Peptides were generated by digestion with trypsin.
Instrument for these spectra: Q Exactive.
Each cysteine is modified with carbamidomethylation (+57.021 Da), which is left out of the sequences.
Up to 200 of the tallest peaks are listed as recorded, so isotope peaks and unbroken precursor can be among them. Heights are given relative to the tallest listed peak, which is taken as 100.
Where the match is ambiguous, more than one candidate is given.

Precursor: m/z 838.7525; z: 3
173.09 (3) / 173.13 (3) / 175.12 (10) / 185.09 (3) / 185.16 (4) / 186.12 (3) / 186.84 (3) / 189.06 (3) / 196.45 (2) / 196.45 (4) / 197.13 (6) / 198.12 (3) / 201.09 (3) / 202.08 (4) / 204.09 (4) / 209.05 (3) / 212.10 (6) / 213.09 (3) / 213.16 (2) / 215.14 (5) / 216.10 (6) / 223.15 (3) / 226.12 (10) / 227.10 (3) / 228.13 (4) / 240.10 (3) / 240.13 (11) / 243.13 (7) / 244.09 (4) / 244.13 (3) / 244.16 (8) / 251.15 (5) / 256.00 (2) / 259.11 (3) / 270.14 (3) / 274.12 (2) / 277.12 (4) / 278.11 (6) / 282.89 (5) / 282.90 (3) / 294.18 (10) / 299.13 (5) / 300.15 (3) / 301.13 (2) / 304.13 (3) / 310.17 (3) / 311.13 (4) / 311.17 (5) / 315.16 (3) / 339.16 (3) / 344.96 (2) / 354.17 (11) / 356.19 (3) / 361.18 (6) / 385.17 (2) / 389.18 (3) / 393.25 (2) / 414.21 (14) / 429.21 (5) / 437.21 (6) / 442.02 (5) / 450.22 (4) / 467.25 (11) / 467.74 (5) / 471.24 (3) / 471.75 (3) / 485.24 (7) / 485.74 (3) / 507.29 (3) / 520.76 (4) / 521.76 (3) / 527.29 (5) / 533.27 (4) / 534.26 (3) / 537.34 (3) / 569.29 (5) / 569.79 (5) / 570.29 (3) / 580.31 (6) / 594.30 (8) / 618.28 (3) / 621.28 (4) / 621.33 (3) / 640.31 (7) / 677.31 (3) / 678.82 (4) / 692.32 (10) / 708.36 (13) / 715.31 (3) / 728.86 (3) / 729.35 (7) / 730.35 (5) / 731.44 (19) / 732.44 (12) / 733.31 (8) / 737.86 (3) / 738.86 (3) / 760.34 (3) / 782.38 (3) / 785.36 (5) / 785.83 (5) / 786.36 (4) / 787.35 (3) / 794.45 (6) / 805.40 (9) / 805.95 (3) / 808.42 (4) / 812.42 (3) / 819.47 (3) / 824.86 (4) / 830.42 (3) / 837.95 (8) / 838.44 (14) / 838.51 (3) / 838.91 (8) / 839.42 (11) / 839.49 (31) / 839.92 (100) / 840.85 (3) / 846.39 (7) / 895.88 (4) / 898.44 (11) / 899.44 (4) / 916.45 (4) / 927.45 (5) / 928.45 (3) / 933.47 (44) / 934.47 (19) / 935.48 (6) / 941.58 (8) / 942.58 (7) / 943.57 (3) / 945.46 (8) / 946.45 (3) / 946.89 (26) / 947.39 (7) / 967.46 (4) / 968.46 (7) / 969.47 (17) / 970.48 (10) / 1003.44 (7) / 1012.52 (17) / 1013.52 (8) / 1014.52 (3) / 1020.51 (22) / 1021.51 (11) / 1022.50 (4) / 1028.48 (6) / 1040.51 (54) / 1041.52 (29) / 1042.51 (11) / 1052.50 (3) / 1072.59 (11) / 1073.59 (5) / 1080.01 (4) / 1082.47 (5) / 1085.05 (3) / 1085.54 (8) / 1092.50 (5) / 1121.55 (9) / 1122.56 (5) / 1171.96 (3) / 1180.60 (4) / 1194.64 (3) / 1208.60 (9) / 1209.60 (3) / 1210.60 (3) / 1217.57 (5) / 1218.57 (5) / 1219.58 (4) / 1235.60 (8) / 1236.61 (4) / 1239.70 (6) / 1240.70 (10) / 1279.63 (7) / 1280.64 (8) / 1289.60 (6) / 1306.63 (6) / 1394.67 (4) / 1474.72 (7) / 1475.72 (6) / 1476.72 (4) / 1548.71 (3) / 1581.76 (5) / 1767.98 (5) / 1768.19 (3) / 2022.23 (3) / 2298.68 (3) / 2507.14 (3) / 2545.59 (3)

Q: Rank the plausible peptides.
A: MDGERPVIAAPAANTSPQSNNVFK
Estimated confidence: 99%

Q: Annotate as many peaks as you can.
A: 1040.51 (b10), 933.47 (y8), 1041.52 (b10 isotope), 1020.51 (y9), 934.47 (y8 isotope), 969.47 (b9), 1012.52 (a10), 708.36 (y6), 1042.51 (b10 2nd isotope), 240.13 (internal-AAP), 354.17 (internal-PAAN), 1021.51 (y9 isotope), 898.44 (b8), 294.18 (y2), 970.48 (b9 isotope), 1121.55 (y10), 1208.60 (b12), 1235.60 (y11), 1013.52 (a10 isotope), 1280.64 (b13 isotope), 729.35 (y14-NH3++), 485.24 (b9++), 1279.63 (b13), 1474.72 (y14), 361.18 (internal-NVF), 935.48 (y8 2nd isotope), 1289.60 (y12-NH3), 1475.72 (y14 isotope), 1306.63 (y12), 197.13 (y3++), 569.29 (b11++), 1122.56 (y10 isotope), 1581.76 (b16), 311.17 (y5++), 569.79 (b11++ isotope), 1218.57 (y11-NH3), 785.36 (b7), 1217.57 (y11-H2O), 899.44 (b8 isotope), 520.76 (b10++), 1180.60 (a12), 1236.61 (y11 isotope), 916.45 (y8-NH3), 786.36 (b7 isotope), 1476.72 (y14 2nd isotope), 1219.58 (y11-NH3 isotope), 1210.60 (b12 2nd isotope), 507.29 (y4), 485.74 (b9++ isotope), 1014.52 (a10 2nd isotope), 737.86 (y14++), 728.86 (y14-H2O++), 1052.50 (b21-H2O++), 1209.60 (b12 isotope), 782.38 (b16-H2O++), 621.33 (y5), 570.29 (b11++ 2nd isotope), 393.25 (y3)

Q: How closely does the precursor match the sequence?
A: The m/z calculates to 838.7517, so the error is +1.0 ppm.

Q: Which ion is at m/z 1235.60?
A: m/z 1235.60 is labelled y11, which refers to the last 11 residues (NTSPQSNNVFK), charge 1+.

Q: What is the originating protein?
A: Proteoglycan 4b (A0A671WNE2), residues 419 to 442.

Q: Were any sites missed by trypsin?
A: No site was missed.